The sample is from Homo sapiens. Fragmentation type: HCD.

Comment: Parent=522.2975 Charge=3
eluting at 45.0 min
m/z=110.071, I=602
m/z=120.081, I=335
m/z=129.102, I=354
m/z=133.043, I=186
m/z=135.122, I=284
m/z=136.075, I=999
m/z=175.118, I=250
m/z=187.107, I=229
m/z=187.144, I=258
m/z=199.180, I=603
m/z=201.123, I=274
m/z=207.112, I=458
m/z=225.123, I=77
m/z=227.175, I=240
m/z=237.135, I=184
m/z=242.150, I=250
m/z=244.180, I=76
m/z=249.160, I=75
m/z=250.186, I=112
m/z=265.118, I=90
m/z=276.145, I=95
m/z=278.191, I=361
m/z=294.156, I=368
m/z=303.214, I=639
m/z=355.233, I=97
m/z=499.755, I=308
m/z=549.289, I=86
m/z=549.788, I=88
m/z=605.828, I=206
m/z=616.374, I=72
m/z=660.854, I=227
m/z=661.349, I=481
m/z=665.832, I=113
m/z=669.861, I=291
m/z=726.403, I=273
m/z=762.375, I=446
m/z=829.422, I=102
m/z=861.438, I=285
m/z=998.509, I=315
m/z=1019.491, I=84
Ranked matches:
* ILQLVHVSQEDKR | 0.99
Molecular formula: C68H117N21O21; Theoretical neutral mass: 1563.8733 Da; Stretches of unproven order: S8-D11
Annotated peaks: Imm-H at 110.071, y1 at 175.118, internal VS at 187.107, a2 at 199.180, b2 at 227.175, internal VH at 237.135, internal LQ at 242.150, y2 at 303.214, b3 at 355.233, y8^2+ at 499.755, y9^2+ at 549.289, y9^2+ M+1 at 549.788, y10^2+ at 605.828, y11-H2O^2+ at 660.854, y11-NH3^2+ at 661.349, y11^2+ at 669.861, y12^2+ at 726.403, y6 at 762.375, y7 at 861.438, y8 at 998.509